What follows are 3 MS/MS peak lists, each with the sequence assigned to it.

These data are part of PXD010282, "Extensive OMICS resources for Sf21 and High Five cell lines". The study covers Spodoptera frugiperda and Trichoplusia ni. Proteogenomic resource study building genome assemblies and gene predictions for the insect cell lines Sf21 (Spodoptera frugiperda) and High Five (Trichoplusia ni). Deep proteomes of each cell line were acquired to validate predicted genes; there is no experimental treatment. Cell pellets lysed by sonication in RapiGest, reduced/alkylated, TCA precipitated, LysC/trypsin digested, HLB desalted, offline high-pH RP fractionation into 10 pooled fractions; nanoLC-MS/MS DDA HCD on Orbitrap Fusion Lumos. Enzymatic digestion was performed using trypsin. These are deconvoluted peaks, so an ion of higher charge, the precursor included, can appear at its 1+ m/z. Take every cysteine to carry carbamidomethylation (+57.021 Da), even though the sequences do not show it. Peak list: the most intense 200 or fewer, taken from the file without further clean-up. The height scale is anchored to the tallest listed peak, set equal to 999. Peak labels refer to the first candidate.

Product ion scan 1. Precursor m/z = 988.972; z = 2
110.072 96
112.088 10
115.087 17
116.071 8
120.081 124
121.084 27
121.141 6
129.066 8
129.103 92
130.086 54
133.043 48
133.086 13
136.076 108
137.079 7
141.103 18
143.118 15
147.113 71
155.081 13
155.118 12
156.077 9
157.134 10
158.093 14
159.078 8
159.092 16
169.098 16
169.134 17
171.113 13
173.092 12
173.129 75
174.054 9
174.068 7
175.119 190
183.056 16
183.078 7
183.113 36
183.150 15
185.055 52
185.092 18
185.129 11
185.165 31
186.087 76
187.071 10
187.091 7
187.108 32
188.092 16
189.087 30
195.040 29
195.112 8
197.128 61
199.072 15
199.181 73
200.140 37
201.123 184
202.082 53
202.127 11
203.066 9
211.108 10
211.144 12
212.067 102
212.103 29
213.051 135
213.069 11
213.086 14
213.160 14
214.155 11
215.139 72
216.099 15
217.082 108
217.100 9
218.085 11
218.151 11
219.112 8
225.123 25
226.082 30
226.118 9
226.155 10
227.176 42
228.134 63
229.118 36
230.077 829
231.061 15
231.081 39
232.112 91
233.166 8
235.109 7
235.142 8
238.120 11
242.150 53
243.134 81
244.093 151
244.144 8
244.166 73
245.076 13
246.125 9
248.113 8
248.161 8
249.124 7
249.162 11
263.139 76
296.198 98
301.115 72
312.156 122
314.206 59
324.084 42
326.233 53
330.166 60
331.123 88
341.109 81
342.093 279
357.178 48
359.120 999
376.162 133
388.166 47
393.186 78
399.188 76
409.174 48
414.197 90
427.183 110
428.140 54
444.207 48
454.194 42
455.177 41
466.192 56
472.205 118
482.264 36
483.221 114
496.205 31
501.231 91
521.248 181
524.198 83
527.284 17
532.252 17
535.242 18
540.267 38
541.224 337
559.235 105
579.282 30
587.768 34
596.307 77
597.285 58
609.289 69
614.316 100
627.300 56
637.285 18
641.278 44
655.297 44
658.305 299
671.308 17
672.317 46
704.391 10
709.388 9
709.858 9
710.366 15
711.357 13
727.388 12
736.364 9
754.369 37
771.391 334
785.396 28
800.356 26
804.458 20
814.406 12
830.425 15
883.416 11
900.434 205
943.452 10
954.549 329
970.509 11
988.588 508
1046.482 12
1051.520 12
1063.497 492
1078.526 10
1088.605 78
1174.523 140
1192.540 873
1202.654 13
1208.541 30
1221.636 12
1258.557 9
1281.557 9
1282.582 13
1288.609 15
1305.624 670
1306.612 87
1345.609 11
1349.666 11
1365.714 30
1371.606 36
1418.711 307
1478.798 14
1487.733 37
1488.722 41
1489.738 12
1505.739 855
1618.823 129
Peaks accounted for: 175.12 [y1], 393.19 [y2], 521.25 [y3], 658.31 [y4], 771.39 [y5], 900.43 [y6], 1063.50 [y7], 532.25 [y7++], 1192.54 [y8], 1305.62 [y9], 1418.71 [y10], 709.86 [y10++], 1505.74 [y11], 1618.82 [y12], 230.08 [b2], 359.12 [b3], 472.21 [b4], 559.24 [b5], 672.32 [b6], 158.09 [y1-NH3], 376.16 [y2-NH3], 641.28 [y4-NH3], 754.37 [y5-NH3], 1174.52 [y8-H2O], 587.77 [y8-H2O++], 1288.61 [y9-NH3], 1487.73 [y11-H2O], 1488.72 [y11-NH3], 212.07 [b2-H2O], 213.05 [b2-NH3], 341.11 [b3-H2O], 342.09 [b3-NH3], 454.19 [b4-H2O], 455.18 [b4-NH3], 541.22 [b5-H2O], 655.30 [b6-NH3], 202.08 [a2], 331.12 [a3], 444.21 [a4], 173.13 [int IS-CO], 183.11 [int IS-H2O], 199.18 [int LI-CO], 201.12 [int IS], 215.14 [int EI-CO], 216.10 [int NE-CO], 225.12 [int EI-H2O], 226.08 [int NE-H2O], 227.18 [int LI], 243.13 [int EI], 244.09 [int NE], 296.20 [int ISL-H2O], 312.16 [int EIS-H2O], 314.21 [int ISL], 330.17 [int EIS], 357.18 [int NEI], 535.24 [int IEYE], 110.07 [H immonium], 112.09 [R-NH3 immonium], 136.08 [Y immonium], 159.09 [W immonium], 137.08 [Y immonium isotope], 202.13 [int IS isotope], 213.07 [b2-H2O isotope], 231.08 [b2 isotope], 710.37 [y10++ isotope], 1489.74 [y11-NH3 isotope]
Best candidate: DNEISLIEYELHQW[+31.9898]R
Probability correct: 0.90
Bond coverage: 13 of 14; Species: Spodoptera frugiperda

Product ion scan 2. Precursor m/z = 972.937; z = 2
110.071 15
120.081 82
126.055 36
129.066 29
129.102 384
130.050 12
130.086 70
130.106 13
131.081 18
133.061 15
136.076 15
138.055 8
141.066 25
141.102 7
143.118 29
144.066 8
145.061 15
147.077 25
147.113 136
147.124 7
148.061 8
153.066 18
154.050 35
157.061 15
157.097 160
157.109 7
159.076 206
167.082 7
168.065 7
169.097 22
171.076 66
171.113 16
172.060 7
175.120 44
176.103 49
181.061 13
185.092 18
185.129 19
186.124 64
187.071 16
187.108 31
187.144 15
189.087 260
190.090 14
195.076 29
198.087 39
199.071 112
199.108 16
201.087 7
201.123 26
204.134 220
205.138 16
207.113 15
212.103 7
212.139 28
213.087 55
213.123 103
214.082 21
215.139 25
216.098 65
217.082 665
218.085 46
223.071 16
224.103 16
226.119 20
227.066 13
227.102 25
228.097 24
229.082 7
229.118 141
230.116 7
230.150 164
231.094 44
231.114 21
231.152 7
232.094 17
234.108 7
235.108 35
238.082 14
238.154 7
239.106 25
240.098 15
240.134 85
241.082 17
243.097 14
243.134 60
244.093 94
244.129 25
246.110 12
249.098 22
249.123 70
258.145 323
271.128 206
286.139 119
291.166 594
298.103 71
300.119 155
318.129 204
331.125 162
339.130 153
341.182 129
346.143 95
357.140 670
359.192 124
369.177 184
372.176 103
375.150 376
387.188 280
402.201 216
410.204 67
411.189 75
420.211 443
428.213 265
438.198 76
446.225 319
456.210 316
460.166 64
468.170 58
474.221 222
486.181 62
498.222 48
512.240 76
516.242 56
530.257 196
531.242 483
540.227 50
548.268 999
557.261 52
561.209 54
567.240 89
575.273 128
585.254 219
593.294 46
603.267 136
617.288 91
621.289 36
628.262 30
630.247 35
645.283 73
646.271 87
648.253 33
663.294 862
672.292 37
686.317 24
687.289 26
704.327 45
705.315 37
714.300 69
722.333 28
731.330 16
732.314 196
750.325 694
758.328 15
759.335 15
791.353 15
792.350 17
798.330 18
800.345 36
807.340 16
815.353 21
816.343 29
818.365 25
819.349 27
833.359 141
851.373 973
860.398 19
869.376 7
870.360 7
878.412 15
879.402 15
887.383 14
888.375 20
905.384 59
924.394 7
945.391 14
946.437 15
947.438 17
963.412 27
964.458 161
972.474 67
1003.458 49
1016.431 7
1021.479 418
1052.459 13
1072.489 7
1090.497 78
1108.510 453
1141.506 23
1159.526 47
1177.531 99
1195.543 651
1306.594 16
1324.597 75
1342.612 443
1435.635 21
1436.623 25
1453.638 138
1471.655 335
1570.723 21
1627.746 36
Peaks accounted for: 147.11 [y1], 204.13 [y2], 291.17 [y3], 420.21 [y4], 548.27 [y5], 663.29 [y6], 851.37 [y8], 964.46 [y9], 1021.48 [y10], 1108.51 [y11], 1342.61 [y13], 1471.66 [y14], 1570.72 [y15], 1627.75 [y16], 217.08 [b2], 318.13 [b3], 375.15 [b4], 474.22 [b5], 603.27 [b6], 750.33 [b7], 924.39 [b9], 1195.54 [b12], 129.10 [y1-H2O], 130.09 [y1-NH3], 186.12 [y2-H2O], 187.11 [y2-NH3], 402.20 [y4-H2O], 530.26 [y5-H2O], 531.24 [y5-NH3], 645.28 [y6-H2O], 646.27 [y6-NH3], 833.36 [y8-H2O], 947.44 [y9-NH3], 1090.50 [y11-H2O], 1324.60 [y13-H2O], 1453.64 [y14-H2O], 199.07 [b2-H2O], 300.12 [b3-H2O], 357.14 [b4-H2O], 456.21 [b5-H2O], 585.25 [b6-H2O], 732.31 [b7-H2O], 819.35 [b8-H2O], 963.41 [b10-H2O], 1177.53 [b12-H2O], 189.09 [a2], 446.23 [a5], 722.33 [a7], 131.08 [int TG-CO], 141.07 [int TG-H2O], 143.12 [int GI-CO], 145.06 [int SG], 157.10 [int GV], 159.08 [int TG], 171.11 [int GI], 187.14 [int IT-CO], 201.12 [int VE-CO], 207.11 [int FS-CO], 214.08 [int SSG-H2O], 215.14 [int IT], 216.10 [int N[+0.9840]Q-CO], 229.12 [int VE], 232.09 [int SSG], 235.11 [int FS], 240.13 [int TGV-H2O], 244.09 [int N[+0.9840]Q], 258.15 [int TGV], 286.14 [int GVE], 331.13 [int SN[+0.9840]Q], 359.19 [int SGIT], 387.19 [int ETGV], 460.17 [int SN[+0.9840]QE], 120.08 [F immonium], 130.11 [y1-H2O isotope], 190.09 [a2 isotope], 205.14 [y2 isotope], 218.09 [b2 isotope]
Best candidate: SETGVEFSSGITSN[+0.9840]QESGK
Probability correct: 0.99
Bond coverage: 17 of 18

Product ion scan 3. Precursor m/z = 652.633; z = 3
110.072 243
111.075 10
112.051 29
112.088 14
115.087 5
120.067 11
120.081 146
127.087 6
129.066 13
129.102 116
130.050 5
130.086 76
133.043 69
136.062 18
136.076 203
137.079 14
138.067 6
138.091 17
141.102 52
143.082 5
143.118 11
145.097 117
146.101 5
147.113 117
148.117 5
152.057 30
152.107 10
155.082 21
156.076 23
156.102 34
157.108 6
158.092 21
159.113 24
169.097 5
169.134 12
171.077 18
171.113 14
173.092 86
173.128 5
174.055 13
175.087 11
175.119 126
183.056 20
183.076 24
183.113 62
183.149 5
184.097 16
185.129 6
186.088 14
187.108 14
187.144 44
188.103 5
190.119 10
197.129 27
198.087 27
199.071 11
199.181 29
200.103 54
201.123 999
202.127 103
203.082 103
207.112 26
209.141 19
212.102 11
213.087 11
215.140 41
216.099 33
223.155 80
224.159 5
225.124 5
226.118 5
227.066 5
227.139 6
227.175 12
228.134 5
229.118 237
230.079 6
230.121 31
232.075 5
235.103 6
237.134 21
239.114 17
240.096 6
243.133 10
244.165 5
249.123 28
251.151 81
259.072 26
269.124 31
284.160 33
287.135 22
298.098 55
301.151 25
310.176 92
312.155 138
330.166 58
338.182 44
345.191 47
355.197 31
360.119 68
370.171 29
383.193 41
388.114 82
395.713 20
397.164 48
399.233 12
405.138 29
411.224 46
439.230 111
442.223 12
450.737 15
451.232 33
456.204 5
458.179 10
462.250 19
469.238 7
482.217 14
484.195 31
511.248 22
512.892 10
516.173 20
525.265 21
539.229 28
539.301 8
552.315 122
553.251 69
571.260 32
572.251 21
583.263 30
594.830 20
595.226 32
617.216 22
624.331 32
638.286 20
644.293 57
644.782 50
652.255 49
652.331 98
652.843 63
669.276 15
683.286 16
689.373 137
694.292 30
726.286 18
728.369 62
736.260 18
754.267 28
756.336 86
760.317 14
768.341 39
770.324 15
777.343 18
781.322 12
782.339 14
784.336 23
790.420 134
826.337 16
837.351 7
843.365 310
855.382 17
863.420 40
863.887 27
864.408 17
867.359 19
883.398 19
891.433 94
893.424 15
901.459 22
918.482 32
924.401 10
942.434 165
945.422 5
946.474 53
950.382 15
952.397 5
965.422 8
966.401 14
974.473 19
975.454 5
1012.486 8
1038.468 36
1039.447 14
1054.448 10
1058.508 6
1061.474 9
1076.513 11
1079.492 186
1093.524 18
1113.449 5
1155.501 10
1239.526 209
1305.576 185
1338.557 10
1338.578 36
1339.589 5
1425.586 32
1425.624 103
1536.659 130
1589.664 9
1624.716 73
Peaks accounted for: 147.11 [y1], 310.18 [y2], 411.22 [y3], 571.26 [y4], 756.34 [y6], 843.37 [y7], 942.43 [y8], 1079.49 [y9], 1239.53 [y10], 1425.62 [y12], 777.34 [y13++], 1624.72 [y14], 229.12 [b2], 330.17 [b3], 129.10 [y1-H2O], 130.09 [y1-NH3], 826.34 [y7-NH3], 1061.47 [y9-H2O], 1536.66 [y13-NH3], 768.34 [y13-H2O++], 312.16 [b3-H2O], 383.19 [b4-H2O], 511.25 [b5-H2O], 201.12 [a2], 145.10 [int TA-CO], 155.08 [int TA-H2O], 158.09 [int GQ-CO], 159.11 [int SV-CO], 169.10 [int SV-H2O], 173.09 [int TA], 186.09 [int GQ], 187.11 [int SV], 187.14 [int LT-CO], 188.10 [int QS-CO], 197.13 [int LT-H2O], 198.09 [int QS-H2O], 200.10 [int AQ], 209.14 [int HV-CO], 215.14 [int LT], 216.10 [int QS], 237.13 [int HV], 269.12 [int AQS-H2O], 287.14 [int AQS], 298.10 [int CH], 301.15 [int TAQ], 397.16 [int VCH], 484.20 [int SVCH], 110.07 [H immonium], 133.04 [C(cam) immonium], 136.08 [Y immonium], 111.08 [H immonium isotope], 137.08 [Y immonium isotope], 146.10 [int TA-CO isotope], 148.12 [y1 isotope], 202.13 [a2 isotope], 230.12 [b2 isotope]
Best candidate: DLTAQSVCHVSGQCTYK via the M+2 peak
Probability correct: 0.99
Bond coverage: 13 of 16; Species: Spodoptera frugiperda